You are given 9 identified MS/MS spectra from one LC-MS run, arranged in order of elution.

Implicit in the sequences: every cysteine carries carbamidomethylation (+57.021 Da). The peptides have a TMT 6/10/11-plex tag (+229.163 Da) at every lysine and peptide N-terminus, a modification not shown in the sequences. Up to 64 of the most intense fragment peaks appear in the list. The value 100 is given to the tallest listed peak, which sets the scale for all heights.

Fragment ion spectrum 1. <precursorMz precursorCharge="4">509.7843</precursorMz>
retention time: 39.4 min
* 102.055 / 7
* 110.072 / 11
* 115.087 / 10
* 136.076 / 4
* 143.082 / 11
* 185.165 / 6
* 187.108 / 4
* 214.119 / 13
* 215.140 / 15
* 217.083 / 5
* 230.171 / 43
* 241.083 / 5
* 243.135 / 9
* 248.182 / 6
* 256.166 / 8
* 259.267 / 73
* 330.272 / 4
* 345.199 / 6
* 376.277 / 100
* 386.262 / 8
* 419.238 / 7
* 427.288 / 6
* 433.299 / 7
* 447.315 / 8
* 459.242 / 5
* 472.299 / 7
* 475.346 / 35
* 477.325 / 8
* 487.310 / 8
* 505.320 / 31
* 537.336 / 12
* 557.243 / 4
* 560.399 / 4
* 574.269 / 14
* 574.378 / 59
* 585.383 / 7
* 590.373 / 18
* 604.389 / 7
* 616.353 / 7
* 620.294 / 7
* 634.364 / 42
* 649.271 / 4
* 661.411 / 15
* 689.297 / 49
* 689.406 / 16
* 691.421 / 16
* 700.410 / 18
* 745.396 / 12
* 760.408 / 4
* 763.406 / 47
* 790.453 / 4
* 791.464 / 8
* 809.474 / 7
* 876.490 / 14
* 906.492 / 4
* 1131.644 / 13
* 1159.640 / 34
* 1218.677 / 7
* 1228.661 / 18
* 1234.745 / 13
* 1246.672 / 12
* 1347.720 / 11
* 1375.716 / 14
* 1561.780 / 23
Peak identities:
m/z 376.277: y1+
m/z 475.346: y2+
m/z 590.373: y3+
m/z 661.411: y4+
m/z 790.453: y5+
m/z 1234.745: y7+
m/z 345.199: b1+
m/z 459.242: b2+
m/z 574.269: b3+
m/z 689.297: b4+
m/z 1159.640: b6+
m/z 1246.672: b7+
m/z 1375.716: b8+
m/z 1561.780: b10+
m/z 557.243: b3-NH3+
m/z 1228.661: b7-H2O+
m/z 1131.644: a6+
m/z 1218.677: a7+
m/z 1347.720: a8+
m/z 102.055: Imm-E
m/z 230.171: intact tag
First choice: DNN[Deamidated]DIKSEADVK (95%)
Elemental formula: C78[13C]12H149N18[15N]3O31
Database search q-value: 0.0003
From protein: L-cystine-binding protein TcyA (tcyA, P42199)
Position in protein: 140-151
Order taken from the database: none

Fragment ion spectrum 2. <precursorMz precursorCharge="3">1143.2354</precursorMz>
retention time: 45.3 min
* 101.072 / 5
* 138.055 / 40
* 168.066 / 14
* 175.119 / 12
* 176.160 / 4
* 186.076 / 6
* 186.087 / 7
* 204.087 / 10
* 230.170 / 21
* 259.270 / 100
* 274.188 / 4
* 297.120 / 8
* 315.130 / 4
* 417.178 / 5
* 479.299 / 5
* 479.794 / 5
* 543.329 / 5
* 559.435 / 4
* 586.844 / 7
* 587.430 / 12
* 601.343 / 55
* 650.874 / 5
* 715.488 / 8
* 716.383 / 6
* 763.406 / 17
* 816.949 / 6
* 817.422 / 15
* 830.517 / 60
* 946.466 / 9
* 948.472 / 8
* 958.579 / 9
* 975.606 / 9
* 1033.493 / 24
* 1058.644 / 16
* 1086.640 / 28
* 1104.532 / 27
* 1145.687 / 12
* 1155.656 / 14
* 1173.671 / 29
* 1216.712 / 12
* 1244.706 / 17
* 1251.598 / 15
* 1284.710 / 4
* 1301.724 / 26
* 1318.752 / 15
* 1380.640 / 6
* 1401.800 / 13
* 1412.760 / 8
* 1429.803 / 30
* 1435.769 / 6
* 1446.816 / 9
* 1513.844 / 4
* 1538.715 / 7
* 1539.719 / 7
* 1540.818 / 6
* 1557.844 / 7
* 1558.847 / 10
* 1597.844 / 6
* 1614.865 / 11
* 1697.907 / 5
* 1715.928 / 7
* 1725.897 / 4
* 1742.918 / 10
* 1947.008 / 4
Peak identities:
m/z 175.119: y1+
m/z 274.188: y2+
m/z 601.343: y5+
m/z 817.422: y7+
m/z 946.466: y8+
m/z 1033.493: y9+
m/z 1104.532: y10+
m/z 1251.598: y11+
m/z 1380.640: y12+
m/z 1538.715: y14+
m/z 587.430: b1+
m/z 715.488: b2+
m/z 830.517: b3+
m/z 958.579: b4+
m/z 479.794: b4++
m/z 1086.640: b5+
m/z 1173.671: b6+
m/z 1244.706: b7+
m/z 1301.724: b8+
m/z 1429.803: b9+
m/z 1557.844: b10+
m/z 1614.865: b11+
m/z 1742.918: b12+
m/z 1947.008: b14+
m/z 1155.656: b6-H2O+
m/z 1284.710: b8-NH3+
m/z 1412.760: b9-NH3+
m/z 1540.818: b10-NH3+
m/z 1597.844: b11-NH3+
m/z 1725.897: b12-NH3+
m/z 559.435: a1+
m/z 1058.644: a5+
m/z 1216.712: a7+
m/z 186.087: internal GQ
m/z 315.130: internal DAQ
m/z 101.072: Imm-Q
m/z 230.170: intact tag
m/z 1539.719: y14+ M+1
m/z 1558.847: b10+ M+1
First choice: KQN[Deamidated]QQSAGQQGQFGTEFASETDAQQVR (95%)
Elemental formula: C138[13C]8H229N41[15N]2O52
From protein: Small, acid-soluble spore protein gamma-type (sspE, P07784)
Position in protein: 44-70
Order taken from the database: T21-D22, A23-Q25

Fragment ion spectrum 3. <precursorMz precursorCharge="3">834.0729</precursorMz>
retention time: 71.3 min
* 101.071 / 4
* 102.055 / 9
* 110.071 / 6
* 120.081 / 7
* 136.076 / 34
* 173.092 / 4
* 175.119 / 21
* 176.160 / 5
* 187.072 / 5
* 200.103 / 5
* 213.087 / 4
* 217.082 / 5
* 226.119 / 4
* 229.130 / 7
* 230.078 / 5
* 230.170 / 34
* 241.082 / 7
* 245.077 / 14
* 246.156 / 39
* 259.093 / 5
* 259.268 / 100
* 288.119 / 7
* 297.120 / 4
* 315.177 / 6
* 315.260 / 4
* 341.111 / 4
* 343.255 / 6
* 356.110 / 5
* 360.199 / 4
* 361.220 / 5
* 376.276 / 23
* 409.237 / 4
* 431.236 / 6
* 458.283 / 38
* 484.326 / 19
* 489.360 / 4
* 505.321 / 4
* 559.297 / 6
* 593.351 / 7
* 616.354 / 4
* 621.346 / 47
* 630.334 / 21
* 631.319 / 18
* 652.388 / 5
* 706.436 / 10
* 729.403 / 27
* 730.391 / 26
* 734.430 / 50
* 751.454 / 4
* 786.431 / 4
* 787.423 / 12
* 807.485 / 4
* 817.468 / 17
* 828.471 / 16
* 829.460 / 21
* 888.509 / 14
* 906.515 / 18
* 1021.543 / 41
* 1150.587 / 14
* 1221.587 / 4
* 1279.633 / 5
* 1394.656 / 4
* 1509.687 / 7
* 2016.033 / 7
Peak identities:
m/z 175.119: y1+
m/z 246.156: y2+
m/z 360.199: y3+
m/z 431.236: y4+
m/z 559.297: y5+
m/z 630.334: y6+
m/z 729.403: y7+
m/z 828.471: y8+
m/z 1221.587: y11+
m/z 343.255: b1+
m/z 458.283: b2+
m/z 621.346: b3+
m/z 734.430: b4+
m/z 906.515: b6+
m/z 1021.543: b7+
m/z 1150.587: b8+
m/z 1279.633: b9+
m/z 1394.656: b10+
m/z 1509.687: b11+
m/z 229.130: y2-NH3+
m/z 817.468: b5-H2O+
m/z 888.509: b6-H2O+
m/z 315.260: a1+
m/z 593.351: a3+
m/z 706.436: a4+
m/z 173.092: internal TA
m/z 187.072: internal AD
m/z 200.103: internal AQ
m/z 217.082: internal DE-CO
m/z 241.082: internal EE-H2O
m/z 245.077: internal DE
m/z 259.093: internal EE
m/z 288.119: internal TAD
m/z 101.071: Imm-Q
m/z 102.055: Imm-E
m/z 136.076: Imm-Y
m/z 230.170: intact tag
First choice: IDYLTADEEDN[Deamidated]YVVAQANAR (98%)
Elemental formula: C105[13C]4H167N26[15N]O40
From protein: DNA-directed RNA polymerase subunit beta (rpoB, P37870)
Position in protein: 561-580
Order taken from the database: T5-A6

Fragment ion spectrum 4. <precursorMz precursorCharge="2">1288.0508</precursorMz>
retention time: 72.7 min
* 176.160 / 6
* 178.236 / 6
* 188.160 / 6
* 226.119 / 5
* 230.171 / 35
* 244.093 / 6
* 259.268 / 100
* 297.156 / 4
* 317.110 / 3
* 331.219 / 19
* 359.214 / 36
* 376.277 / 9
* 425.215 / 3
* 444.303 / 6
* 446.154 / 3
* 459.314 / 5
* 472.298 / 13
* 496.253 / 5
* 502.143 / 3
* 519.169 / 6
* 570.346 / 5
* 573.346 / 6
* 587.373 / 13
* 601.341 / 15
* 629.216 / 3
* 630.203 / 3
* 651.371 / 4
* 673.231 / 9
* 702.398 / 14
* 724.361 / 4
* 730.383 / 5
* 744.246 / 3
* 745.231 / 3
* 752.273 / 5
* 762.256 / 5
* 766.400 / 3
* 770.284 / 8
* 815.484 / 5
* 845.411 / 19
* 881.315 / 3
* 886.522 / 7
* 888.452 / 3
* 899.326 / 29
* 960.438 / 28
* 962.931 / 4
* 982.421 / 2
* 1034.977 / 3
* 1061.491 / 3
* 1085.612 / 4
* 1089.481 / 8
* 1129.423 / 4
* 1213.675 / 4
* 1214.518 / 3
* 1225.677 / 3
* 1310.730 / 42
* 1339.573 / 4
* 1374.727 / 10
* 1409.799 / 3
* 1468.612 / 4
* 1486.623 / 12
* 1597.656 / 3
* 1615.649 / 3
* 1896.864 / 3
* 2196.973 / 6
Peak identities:
m/z 673.231: y6+
m/z 899.326: y8+
m/z 1129.423: y10+
m/z 1486.623: y13+
m/z 359.214: b1+
m/z 472.298: b2+
m/z 601.341: b3+
m/z 730.383: b4+
m/z 845.411: b5+
m/z 960.438: b6+
m/z 1089.481: b7+
m/z 881.315: y8-H2O+
m/z 1468.612: y13-H2O+
m/z 1597.656: y14-H2O+
m/z 331.219: a1+
m/z 444.303: a2+
m/z 573.346: a3+
m/z 1061.491: a7+
m/z 230.171: intact tag
First choice: ELEEDDEPLFTEPETAESDE + a sodium ion in place of a proton (+21.982 Da) (site open) (90%)
From protein: Transcription termination/antitermination protein NusA (nusA, P32727)
Position in protein: 352-371

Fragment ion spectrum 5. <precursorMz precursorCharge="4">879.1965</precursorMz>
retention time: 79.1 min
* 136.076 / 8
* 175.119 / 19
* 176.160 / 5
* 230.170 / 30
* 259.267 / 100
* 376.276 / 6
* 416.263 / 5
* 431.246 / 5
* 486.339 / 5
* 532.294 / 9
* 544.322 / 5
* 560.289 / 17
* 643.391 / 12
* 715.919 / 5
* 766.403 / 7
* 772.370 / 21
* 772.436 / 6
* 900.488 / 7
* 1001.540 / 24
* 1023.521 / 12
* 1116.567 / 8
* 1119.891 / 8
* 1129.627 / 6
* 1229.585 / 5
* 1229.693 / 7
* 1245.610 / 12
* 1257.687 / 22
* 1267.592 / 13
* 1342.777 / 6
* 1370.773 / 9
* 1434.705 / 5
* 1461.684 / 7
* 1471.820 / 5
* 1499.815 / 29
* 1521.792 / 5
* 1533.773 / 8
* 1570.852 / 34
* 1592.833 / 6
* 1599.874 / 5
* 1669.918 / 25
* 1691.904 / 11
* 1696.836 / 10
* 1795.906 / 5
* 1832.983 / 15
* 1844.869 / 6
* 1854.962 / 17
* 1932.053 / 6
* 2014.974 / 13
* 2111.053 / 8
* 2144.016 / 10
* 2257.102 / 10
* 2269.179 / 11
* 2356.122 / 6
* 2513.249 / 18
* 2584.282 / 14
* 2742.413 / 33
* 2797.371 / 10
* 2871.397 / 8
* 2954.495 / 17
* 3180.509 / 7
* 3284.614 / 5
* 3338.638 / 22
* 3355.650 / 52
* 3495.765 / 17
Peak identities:
m/z 175.119: y1+
m/z 416.263: y4+
m/z 544.322: y5+
m/z 643.391: y6+
m/z 772.436: y7+
m/z 900.488: y8+
m/z 1001.540: y9+
m/z 1116.567: y10+
m/z 1245.610: y11+
m/z 1844.869: y16+
m/z 2014.974: y18+
m/z 2144.016: y19+
m/z 2257.102: y20+
m/z 2742.413: y22+
m/z 2954.495: y24+
m/z 431.246: b2+
m/z 560.289: b3+
m/z 772.370: b5+
m/z 1129.627: b6+
m/z 1257.687: b7+
m/z 1370.773: b8+
m/z 1499.815: b9+
m/z 1570.852: b10+
m/z 1669.918: b11+
m/z 1832.983: b12+
m/z 1932.053: b13+
m/z 2269.179: b16+
m/z 2513.249: b18+
m/z 2871.397: b21+
m/z 1533.773: y25-NH3++
m/z 532.294: a3+
m/z 1229.693: a7+
m/z 1342.777: a8+
m/z 1471.820: a9+
m/z 136.076: Imm-Y
m/z 230.170: intact tag
First choice: SNEPDKQIEAVYVVTDEDTQEVQAGLR plus a sodium ion in place of a proton (+21.982 Da), site not determined (90%)
From protein: Probable cytosol aminopeptidase (pepA, O32106)
Position in protein: 143-169

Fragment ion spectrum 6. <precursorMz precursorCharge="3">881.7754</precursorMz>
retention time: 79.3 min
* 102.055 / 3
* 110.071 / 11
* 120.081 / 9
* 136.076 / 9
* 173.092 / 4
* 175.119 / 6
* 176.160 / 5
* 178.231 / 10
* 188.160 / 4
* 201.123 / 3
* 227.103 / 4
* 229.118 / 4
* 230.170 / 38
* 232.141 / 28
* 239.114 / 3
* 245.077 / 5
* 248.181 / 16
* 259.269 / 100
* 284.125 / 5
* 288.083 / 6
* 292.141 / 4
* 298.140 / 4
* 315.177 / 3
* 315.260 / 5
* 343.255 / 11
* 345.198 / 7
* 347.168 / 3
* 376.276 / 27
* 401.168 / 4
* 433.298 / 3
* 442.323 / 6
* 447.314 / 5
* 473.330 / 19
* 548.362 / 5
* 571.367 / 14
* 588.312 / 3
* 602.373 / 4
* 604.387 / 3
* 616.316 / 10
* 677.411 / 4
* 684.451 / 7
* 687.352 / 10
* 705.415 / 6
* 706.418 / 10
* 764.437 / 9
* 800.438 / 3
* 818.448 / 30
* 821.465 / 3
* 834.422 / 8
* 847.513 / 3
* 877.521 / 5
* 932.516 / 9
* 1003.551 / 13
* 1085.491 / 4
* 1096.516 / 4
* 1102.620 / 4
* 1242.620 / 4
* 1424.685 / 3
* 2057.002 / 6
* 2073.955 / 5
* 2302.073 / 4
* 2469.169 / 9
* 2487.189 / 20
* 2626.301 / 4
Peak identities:
m/z 175.119: y1+
m/z 232.141: y2+
m/z 347.168: y3+
m/z 588.312: y5+
m/z 343.255: b1+
m/z 442.323: b2+
m/z 571.367: b3+
m/z 684.451: b4+
m/z 847.513: b5+
m/z 1242.620: b9+
m/z 315.260: a1+
m/z 102.055: Imm-E
m/z 136.076: Imm-Y
m/z 230.170: intact tag
First choice: LVEIYNSGDEQISELNIQDGR and a sodium ion in place of a proton (+21.982 Da), position not fixed by the fragments (90%)
From protein: Signal recognition particle receptor FtsY (ftsY, P51835)
Position in protein: 99-119

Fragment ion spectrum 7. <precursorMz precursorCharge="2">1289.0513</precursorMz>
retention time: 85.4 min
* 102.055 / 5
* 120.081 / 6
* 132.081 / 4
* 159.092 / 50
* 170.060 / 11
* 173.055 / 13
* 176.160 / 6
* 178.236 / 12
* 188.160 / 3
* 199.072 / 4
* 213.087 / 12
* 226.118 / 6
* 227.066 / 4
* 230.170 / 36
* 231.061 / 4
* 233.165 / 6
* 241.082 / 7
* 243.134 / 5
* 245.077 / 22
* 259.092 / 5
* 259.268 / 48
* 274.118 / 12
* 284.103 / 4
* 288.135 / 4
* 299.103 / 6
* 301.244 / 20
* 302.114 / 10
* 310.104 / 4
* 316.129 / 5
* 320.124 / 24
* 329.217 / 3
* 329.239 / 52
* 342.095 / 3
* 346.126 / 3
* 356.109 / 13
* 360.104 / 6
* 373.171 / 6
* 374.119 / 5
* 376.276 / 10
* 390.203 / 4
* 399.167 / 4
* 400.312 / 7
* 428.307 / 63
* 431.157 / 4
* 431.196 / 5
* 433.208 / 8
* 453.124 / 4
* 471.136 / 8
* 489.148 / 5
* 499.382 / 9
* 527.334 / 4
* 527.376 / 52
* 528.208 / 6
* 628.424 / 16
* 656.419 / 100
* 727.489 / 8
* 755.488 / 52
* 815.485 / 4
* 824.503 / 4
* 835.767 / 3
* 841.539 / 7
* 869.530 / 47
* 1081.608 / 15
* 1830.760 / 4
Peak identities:
m/z 329.239: b1+
m/z 428.307: b2+
m/z 527.376: b3+
m/z 656.419: b4+
m/z 755.488: b5+
m/z 869.530: b6+
m/z 1081.608: b8+
m/z 245.077: y2-H2O+
m/z 431.157: y3-H2O+
m/z 301.244: a1+
m/z 400.312: a2+
m/z 499.382: a3+
m/z 628.424: a4+
m/z 727.489: a5+
m/z 841.539: a6+
m/z 213.087: internal PD
m/z 231.061: internal DD
m/z 241.082: internal EE-H2O
m/z 259.092: internal EE
m/z 274.118: internal DW-CO
m/z 288.135: internal WE-CO
m/z 302.114: internal DW
m/z 316.129: internal WE
m/z 342.095: internal EDD-H2O
m/z 356.109: internal EED-H2O
m/z 360.104: internal EDD
m/z 374.119: internal EED
m/z 399.167: internal PDW
m/z 489.148: internal EEDD
m/z 528.208: internal PDWE
m/z 102.055: Imm-E
m/z 159.092: Imm-W
m/z 230.170: intact tag
First choice: VVVEVNPDWEEDDEEDWED (85%)
Elemental formula: C109[13C]4H158N23[15N]O45
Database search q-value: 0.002
From protein: Spore coat protein E (cotE, P14016)
Position in protein: 143-161
Order taken from the database: P7-D8, W9-D19

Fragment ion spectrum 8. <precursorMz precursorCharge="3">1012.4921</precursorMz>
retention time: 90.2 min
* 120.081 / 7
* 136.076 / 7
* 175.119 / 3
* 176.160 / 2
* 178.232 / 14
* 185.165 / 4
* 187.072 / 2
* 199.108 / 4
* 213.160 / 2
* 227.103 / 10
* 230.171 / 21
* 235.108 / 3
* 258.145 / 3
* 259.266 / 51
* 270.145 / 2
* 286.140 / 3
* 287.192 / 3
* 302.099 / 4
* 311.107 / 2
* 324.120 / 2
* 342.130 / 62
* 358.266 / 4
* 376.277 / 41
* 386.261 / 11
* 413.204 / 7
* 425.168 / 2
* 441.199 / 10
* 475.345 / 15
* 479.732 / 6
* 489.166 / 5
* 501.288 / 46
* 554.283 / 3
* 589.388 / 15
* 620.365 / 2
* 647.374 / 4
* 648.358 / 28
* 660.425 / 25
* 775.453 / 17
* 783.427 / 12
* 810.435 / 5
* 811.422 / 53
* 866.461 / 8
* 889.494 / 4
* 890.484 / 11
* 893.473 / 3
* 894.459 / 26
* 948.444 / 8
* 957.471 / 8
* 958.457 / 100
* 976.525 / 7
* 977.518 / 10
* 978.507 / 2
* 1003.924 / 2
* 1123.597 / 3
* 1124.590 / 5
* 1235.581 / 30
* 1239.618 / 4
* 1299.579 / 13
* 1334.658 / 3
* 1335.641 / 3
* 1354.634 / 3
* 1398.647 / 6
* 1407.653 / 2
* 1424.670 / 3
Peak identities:
m/z 376.277: y1+
m/z 475.345: y2+
m/z 589.388: y3+
m/z 660.425: y4+
m/z 775.453: y5+
m/z 890.484: y6+
m/z 977.518: y7+
m/z 1124.590: y8+
m/z 1239.618: y9+
m/z 1354.634: y10+
m/z 287.192: b1+
m/z 386.261: b2+
m/z 501.288: b3+
m/z 648.358: b4+
m/z 811.422: b5+
m/z 958.457: b6+
m/z 1299.579: b9+
m/z 1398.647: b10+
m/z 554.283: y8-NH3++
m/z 1407.653: y11-H2O+
m/z 894.459: b6-CH4SO+
m/z 1235.581: b9-CH4SO+
m/z 1334.658: b10-CH4SO+
m/z 358.266: a2+
m/z 620.365: a4+
m/z 783.427: a5+
m/z 185.165: internal VL-CO
m/z 187.072: internal AD
m/z 199.108: internal PE-CO
m/z 213.160: internal VL
m/z 227.103: internal PE
m/z 235.108: internal FS
m/z 286.140: internal VAD
m/z 302.099: internal ADD
m/z 311.107: internal YM[Oxidation]
m/z 324.120: internal PED-H2O
m/z 342.130: internal PED
m/z 441.199: internal PEDV
m/z 489.166: internal M[Oxidation]PED
m/z 120.081: Imm-F
m/z 136.076: Imm-Y
m/z 230.171: intact tag
First choice: GVN[Deamidated]FYM[Oxidation]PEDVLVADDFSN[Deamidated]DANVK (95%)
Elemental formula: C129[13C]8H205N27[15N]2O46S
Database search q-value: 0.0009
From protein: Phosphoglycerate kinase (pgk, P40924)
Position in protein: 257-279
Order taken from the database: P7-D9, L11-A13

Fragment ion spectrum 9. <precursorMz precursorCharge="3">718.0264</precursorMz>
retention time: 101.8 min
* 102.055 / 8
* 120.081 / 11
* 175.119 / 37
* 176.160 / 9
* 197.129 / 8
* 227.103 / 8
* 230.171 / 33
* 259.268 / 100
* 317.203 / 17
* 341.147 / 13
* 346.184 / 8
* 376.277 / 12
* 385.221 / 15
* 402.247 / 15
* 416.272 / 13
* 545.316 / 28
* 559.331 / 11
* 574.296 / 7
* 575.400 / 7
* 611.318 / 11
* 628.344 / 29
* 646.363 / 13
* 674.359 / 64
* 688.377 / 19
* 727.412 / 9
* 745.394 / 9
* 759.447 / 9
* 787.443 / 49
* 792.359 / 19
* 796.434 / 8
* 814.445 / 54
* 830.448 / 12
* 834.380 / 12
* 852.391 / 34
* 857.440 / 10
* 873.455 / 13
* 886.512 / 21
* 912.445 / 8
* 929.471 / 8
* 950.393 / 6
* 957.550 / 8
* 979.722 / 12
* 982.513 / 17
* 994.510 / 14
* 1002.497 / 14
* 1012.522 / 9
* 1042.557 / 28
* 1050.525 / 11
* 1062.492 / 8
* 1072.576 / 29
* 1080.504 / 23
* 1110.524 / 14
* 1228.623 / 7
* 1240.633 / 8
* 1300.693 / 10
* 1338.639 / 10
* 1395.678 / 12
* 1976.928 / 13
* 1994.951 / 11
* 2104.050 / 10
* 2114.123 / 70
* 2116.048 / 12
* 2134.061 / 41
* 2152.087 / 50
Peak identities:
m/z 175.119: y1+
m/z 402.247: y3+
m/z 628.344: y5+
m/z 727.412: y6+
m/z 814.445: y7+
m/z 1080.504: y9+
m/z 317.203: b1+
m/z 416.272: b2+
m/z 545.316: b3+
m/z 674.359: b4+
m/z 787.443: b5+
m/z 886.512: b6+
m/z 957.550: b7+
m/z 1072.576: b8+
m/z 1338.639: b10+
m/z 385.221: y3-NH3+
m/z 611.318: y5-NH3+
m/z 796.434: y7-H2O+
m/z 950.393: y8-NH3+
m/z 1062.492: y9-H2O+
m/z 646.363: a4+
m/z 759.447: a5+
m/z 341.147: internal PEN
m/z 102.055: Imm-E
m/z 230.171: intact tag
First choice: SVEELVADLDSVPENIR with a calcium ion in place of two protons (+37.947 Da); the site is not settled (90%)
From protein: Superoxide dismutase [Mn] (sodA, P54375)
Position in protein: 53-69

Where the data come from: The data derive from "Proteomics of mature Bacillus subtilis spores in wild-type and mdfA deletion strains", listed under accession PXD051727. The sample was obtained from Bacillus subtilis PY79. Sample conditions: strain: PY79; material: mature spores; extract: high pH reversed-phase peptide fraction; fraction: 1. Proteolysis: trypsin. Spectrometer: Orbitrap Fusion.